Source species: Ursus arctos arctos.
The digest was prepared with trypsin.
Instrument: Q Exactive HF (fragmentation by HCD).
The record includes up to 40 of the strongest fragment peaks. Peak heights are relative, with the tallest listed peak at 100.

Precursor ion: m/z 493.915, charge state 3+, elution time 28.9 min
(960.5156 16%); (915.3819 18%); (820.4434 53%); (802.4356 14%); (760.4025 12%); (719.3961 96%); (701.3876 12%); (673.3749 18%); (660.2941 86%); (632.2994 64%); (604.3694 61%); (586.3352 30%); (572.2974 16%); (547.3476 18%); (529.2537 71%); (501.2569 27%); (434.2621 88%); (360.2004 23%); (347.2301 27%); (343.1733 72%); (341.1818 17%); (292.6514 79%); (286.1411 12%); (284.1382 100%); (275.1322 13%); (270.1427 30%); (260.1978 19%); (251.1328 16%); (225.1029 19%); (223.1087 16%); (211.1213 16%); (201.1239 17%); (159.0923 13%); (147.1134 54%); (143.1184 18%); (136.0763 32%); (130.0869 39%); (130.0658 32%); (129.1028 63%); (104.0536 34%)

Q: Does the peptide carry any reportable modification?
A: Nope.

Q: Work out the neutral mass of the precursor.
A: 1478.723 Da, calculated as (m/z − 1.00728) × 3.

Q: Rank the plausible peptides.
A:
1. ARDWMTDGISSLK, 99%

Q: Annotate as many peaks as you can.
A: y1 = 147.1134; y2 = 260.1978; y3 = 347.2301; y4 = 434.2621; y5 = 547.3476; y6 = 604.3694; y7 = 719.3961; y7^2 = 360.2004; y8 = 820.4434; b3 = 343.1733; b4 = 529.2537; b5 = 660.2941; y1-18 = 129.1028; y1-17 = 130.0869; y7-18 = 701.3876; y8-18 = 802.4356; b2-17 = 211.1213; b8-18 = 915.3819; a4 = 501.2569; a5 = 632.2994; int IS = 201.1239; int DGI = 286.1411; Imm-M = 104.0536; Imm-W = 159.0923

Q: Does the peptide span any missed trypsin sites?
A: 1, namely after R2.

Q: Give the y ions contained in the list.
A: y1, y2, y3, y4, y5, y6, y7 and y8.

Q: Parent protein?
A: Apolipoprotein C-III (APOC3, A0A452S109, Ursus americanus), residues 59 to 71.